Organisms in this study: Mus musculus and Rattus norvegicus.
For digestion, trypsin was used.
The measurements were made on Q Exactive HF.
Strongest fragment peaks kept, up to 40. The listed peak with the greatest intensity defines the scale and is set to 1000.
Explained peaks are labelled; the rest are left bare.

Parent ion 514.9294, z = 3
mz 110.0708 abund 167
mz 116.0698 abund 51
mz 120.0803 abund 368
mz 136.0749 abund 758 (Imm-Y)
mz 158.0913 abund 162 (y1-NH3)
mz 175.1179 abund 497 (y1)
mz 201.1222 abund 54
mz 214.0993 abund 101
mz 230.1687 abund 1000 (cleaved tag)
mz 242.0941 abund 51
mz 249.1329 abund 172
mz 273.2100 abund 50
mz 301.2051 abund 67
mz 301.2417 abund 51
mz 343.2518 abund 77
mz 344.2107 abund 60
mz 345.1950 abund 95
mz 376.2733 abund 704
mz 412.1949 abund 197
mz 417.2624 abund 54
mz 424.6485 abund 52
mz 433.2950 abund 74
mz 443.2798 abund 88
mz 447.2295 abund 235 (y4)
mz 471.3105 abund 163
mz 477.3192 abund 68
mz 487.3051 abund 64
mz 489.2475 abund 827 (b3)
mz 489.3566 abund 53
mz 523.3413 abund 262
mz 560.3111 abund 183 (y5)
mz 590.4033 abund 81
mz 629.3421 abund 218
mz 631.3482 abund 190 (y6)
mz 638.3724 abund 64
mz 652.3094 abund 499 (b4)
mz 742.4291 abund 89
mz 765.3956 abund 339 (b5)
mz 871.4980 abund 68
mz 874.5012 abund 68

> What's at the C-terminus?
Arginine (R)

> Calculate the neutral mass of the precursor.
1541.766 Da, i.e. (m/z − 1.00728) × 3.

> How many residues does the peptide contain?
12 amino acid residues.

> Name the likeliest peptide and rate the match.
[+229.1629]-GSDYLM[+15.9949]ALGSQR 99%

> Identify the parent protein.
Pyridoxal kinase (Pdxk, O35331, Rattus norvegicus), residues 195 to 206 (shared; other genes: 2).